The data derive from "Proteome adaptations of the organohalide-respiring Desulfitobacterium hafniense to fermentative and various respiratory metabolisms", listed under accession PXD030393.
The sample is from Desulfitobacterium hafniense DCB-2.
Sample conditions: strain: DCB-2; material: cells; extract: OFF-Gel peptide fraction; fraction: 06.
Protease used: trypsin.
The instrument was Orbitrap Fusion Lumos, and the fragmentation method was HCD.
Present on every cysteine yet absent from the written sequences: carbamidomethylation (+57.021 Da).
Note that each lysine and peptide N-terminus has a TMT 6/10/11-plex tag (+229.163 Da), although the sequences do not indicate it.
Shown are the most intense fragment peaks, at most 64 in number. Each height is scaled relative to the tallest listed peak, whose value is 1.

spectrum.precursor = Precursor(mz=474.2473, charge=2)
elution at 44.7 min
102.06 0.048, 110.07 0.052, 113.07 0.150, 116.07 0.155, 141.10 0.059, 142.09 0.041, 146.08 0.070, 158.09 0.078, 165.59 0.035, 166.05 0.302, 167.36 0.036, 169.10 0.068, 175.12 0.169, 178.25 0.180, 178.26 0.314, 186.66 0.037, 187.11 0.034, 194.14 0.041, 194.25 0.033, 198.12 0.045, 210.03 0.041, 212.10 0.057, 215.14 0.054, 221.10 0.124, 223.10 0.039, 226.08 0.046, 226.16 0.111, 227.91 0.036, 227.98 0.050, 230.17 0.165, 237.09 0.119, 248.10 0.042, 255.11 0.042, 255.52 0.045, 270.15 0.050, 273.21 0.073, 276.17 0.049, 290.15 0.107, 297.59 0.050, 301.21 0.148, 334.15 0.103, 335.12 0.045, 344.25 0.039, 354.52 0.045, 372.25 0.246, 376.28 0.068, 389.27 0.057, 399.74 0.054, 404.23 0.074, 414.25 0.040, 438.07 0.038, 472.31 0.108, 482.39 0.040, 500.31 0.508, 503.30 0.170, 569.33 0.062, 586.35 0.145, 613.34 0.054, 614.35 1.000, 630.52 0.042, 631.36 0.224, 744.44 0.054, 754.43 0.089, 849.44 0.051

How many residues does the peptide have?
It has 7 residues.

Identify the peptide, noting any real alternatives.
AAQNPAM[Oxidation]
ID confidence: 98%
Alternative assignments: nothing close

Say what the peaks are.
102.06	y1-CH4SO
166.05	y1
230.17	whole tag
237.09	y2
270.15	y3-CH4SO
273.21	a1
301.21	b1
334.15	y3
344.25	a2
372.25	b2
472.31	a3
500.31	b3
586.35	a4
614.35	b4

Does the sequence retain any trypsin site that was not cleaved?
Missed sites: 0.